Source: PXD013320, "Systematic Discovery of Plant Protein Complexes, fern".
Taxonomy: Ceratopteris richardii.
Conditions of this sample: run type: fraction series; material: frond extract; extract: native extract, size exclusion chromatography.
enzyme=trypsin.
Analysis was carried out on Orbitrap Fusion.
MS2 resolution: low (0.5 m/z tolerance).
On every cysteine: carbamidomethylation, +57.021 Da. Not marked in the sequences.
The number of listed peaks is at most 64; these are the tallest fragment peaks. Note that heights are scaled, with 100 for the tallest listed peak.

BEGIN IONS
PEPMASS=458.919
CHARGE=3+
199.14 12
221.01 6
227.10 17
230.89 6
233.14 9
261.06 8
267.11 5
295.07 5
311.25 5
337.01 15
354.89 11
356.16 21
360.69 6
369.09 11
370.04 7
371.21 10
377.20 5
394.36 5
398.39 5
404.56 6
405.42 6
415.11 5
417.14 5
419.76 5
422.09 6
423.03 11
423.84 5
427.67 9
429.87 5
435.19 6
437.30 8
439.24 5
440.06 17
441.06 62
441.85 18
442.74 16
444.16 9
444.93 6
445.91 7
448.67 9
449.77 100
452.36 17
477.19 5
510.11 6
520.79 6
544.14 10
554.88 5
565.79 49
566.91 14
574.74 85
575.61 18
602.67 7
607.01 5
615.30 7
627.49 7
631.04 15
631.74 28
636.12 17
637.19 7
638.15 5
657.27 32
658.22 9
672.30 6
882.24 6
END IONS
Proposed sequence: LLEHFVDIFNK
Conf.: 99%
Other candidates: none in contention
Modifications: none | Monoisotopic mass: 1373.7343 Da | Explained intensity: 28% | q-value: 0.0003 | Species: Ceratopteris richardii | Residues the ladder does not order: H4-V6, I8-K11
Assigned peaks: 636.12 = y5 | 574.74 = y9^2 | 631.74 = y10^2 | 227.10 = b2 | 356.16 = b3 | 427.67 = b7^2 | 565.79 = y9-H2O^2 | 199.14 = a2 | 637.19 = y5 M+1